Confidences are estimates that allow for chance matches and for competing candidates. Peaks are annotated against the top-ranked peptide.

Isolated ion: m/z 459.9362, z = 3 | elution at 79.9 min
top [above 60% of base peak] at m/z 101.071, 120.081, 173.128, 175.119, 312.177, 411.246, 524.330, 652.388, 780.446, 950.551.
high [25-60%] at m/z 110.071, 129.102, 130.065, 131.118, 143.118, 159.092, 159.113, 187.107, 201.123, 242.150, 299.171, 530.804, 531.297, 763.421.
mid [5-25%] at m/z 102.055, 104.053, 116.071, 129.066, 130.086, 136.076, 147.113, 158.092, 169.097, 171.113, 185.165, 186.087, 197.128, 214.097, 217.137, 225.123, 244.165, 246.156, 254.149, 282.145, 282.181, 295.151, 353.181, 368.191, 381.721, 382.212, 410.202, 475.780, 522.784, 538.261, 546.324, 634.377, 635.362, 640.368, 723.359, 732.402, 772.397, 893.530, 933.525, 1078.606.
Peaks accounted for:
y(1)	175.119
y(2)	312.177
y(3)	411.246
y(4)	524.330
y(5)	652.388
y(6)	780.446
y(7)	893.530
y(8)	950.551
y(8)++	475.780
y(9)	1078.606
b(2)	187.107
y(1)-NH3	158.092
y(2)-NH3	295.151
y(5)-NH3	635.362
y(6)-NH3	763.421
y(6)-NH3++	382.212
y(8)-NH3	933.525
y(9)-NH3++	531.297
b(2)-H2O	169.097
b(3)-H2O	282.181
a(2)	159.113
GI-CO internal	143.118
GI internal	171.113
SL-CO internal	173.128
QG internal	186.087
SL internal	201.123
LQ internal	242.150
LQG internal	299.171
imm(Q)	101.071
imm(H)	110.071
Likeliest peptide: VSLQGIQQLVHR
Probability correct: 0.99
Next best: n/a
Modified residues: none; Bonds covered: 10 of 11; Source protein: Nuclear pore complex protein Nup155 (nup155, A0A8C4EXC7); Protein positions: 759-770; Organism: Dicentrarchus labrax; Observed mass: 1376.787 Da

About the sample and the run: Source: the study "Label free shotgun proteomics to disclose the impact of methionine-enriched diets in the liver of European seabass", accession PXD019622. Organism of origin: Dicentrarchus labrax. Sample details: material: liver; time: 85 days of feeding. Digested with trypsin. The mass spectrometer used for acquisition was Q Exactive.